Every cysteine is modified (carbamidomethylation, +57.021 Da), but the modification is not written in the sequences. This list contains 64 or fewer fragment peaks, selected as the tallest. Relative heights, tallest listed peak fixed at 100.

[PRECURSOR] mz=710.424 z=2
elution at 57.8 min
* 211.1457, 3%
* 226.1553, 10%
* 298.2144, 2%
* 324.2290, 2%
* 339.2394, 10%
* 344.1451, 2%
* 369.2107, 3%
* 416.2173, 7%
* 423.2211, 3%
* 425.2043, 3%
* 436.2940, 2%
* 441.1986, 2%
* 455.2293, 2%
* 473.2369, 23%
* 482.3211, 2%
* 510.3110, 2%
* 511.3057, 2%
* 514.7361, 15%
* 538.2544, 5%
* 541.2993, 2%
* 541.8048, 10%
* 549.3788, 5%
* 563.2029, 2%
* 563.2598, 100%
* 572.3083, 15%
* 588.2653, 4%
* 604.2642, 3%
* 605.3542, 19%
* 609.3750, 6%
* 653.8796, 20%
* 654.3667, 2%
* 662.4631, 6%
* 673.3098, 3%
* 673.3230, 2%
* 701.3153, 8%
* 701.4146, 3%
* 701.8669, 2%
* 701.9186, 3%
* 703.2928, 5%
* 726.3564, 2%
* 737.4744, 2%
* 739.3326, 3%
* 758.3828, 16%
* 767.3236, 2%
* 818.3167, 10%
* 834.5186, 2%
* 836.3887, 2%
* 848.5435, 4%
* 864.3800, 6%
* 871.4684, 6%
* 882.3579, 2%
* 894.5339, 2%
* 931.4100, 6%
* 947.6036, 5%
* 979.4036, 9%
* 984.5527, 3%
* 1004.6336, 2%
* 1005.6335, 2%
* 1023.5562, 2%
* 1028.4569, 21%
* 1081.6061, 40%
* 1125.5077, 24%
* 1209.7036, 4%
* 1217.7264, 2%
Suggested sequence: LPKPLLWVGPDGK (prob. 0.99)
Modifications: none | Molecular formula: C69H110N16O16 | Cleavages seen: 9 of 12 | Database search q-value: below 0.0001 | Neutral mass: 1418.833 Da | Residues the ladder does not order: P10-K13
Interpreted peaks: y4+ = 416.2173 | y5+ = 473.2369 | y6+ = 572.3083 | y7+ = 758.3828 | y8+ = 871.4684 | y9+ = 984.5527 | y10+ = 1081.6061 | y11+ = 1209.7036 | y11++ = 605.3542 | y12++ = 653.8796 | b2+ = 211.1457 | b3+ = 339.2394 | b4+ = 436.2940 | b5+ = 549.3788 | b6+ = 662.4631 | b7+ = 848.5435 | b8+ = 947.6036 | b9+ = 1004.6336 | y5-H2O+ = 455.2293 | precursor-H2O++ = 701.4146 | precursor-NH3++ = 701.9186 | int PK = 226.1553 | int PLL = 324.2290 | int PLLW = 510.3110 | int PLLWV = 609.3750 | b9+ M+1 = 1005.6335

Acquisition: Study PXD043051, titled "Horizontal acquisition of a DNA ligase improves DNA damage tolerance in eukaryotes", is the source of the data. Species of origin: Adineta vaga. The sample: material: whole animal soluble protein extract. Proteins were digested with trypsin. MS/MS acquired on timsTOF Pro.